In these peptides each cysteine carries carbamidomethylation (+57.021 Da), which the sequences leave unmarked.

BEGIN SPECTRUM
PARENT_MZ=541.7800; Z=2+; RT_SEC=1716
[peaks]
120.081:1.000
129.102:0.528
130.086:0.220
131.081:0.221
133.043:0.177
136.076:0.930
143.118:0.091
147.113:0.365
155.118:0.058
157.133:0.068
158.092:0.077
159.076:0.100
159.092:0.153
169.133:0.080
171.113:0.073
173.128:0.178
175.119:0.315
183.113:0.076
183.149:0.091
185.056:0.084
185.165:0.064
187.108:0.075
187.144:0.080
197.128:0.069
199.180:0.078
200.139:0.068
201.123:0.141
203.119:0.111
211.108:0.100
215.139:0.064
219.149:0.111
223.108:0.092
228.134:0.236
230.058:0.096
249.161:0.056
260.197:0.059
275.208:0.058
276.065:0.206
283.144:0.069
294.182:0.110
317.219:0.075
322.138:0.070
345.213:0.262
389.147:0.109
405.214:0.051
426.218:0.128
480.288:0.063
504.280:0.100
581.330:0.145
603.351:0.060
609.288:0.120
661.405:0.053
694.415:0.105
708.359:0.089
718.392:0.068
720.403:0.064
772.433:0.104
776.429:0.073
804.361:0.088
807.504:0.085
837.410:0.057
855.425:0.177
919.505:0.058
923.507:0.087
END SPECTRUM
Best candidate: CDLITYGIK
Certainty: 99%
Competing matches: none
Modified residues: only the fixed ones
Monoisotopic mass: 1081.5478 Da
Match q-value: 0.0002
Precursor neutral mass: 1081.545 Da
Residues whose order the peaks leave open: C1-D2, T5-Y6
Annotation: y1-H2O at 129.10 | y1-NH3 at 130.09 | a1 at 133.04 | Imm-Y at 136.08 | y1 at 147.11 | y2 at 260.20 | b2 at 276.07 | y3 at 317.22 | int. TYG at 322.14 | b3 at 389.15 | y5 at 581.33 | y6 at 694.42 | y7 at 807.50

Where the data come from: The protein sample was treated with trypsin for digestion. Acquisition details: instrument Q Exactive HF, fragmentation HCD.